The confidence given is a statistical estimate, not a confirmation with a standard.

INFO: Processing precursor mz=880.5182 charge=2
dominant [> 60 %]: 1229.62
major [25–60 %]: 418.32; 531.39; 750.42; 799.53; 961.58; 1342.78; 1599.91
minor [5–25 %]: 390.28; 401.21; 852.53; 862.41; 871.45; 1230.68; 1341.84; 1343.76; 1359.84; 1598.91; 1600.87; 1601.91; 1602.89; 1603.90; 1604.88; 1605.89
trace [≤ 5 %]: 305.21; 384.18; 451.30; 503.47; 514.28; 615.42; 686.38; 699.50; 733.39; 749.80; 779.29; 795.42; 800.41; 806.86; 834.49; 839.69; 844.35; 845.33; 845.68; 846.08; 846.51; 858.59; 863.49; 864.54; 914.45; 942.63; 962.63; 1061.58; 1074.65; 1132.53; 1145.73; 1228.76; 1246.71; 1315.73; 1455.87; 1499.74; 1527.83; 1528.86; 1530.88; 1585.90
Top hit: (tmtpro)-LLPAFDIATIPER
How sure: 99%
Other possibilities: none found
Molecular formula: C76[13C]7H135N17[15N]2O22
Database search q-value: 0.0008
From protein: Neopullulanase / Maltodextrin glucosidase (KY5_2221c, A0A291Q692)
Location: 346-358
Neutral mass: 1759.022 Da
Order not shown by the fragments: P3-A4, P11-E12
Ions assigned: 1229.62 = y11, 531.39 = b2, 1342.78 = y12, 799.53 = y7, 418.32 = b1, 961.58 = b6, 1230.68 = y11 isotope, 1341.84 = b10-H2O, 390.28 = a1, 401.21 = y3, 1359.84 = b10, 1343.76 = y12 isotope, 871.45 = p-H2O²⁺, 1585.90 = b12, 686.38 = y6, 1061.58 = y9, 800.41 = y7 isotope, 1145.73 = b8, 1228.76 = b9-H2O, 1074.65 = b7, 699.50 = b4, 1246.71 = b9, 384.18 = y3-NH3, 914.45 = y8, 962.63 = b6 isotope, 503.47 = a2, 514.28 = y4, 846.51 = b5, 615.42 = y5

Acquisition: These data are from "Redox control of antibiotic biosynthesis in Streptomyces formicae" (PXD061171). Sample species: Streptomyces formicae. Recorded for this sample: material: whole-cell biomass; medium: SFM agar; time: 5 days growth. Protein digestion was performed with trypsin. Fragmentation by CID; spectra measured on Orbitrap Eclipse. Fragments were measured at unit resolution, so match them within 0.5 m/z.